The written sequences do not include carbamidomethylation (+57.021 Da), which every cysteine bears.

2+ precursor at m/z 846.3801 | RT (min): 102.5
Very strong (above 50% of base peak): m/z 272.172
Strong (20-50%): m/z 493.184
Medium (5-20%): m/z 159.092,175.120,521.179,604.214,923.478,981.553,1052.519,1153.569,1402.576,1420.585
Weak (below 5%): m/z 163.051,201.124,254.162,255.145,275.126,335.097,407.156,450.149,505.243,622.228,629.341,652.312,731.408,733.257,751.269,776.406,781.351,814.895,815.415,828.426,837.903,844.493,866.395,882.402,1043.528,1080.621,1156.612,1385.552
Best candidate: TGGDWTEFFNKDPR plus a sodium ion in place of a proton (+21.982 Da), site not determined, probability 90%
Observed mass: 1690.746 Da
Ions assigned: 159.092: imm W | 175.120: y1 | 254.162: y2-H2O | 255.145: y2-NH3 | 272.172: y2 | 335.097: b4-H2O | 505.243: int. FNKD | 521.179: b5-H2O | 622.228: b6-H2O | 629.341: y5 | 751.269: b7-H2O | 776.406: y6 | 923.478: y7 | 1052.519: y8 | 1153.569: y9 | 1402.576: b12-H2O | 1420.585: b12

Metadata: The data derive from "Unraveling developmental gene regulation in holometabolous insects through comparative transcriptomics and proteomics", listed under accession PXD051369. Organism: Bombyx mori. Digestion protease: trypsin. Mass spectrometer Orbitrap Exploris 480, fragmentation HCD.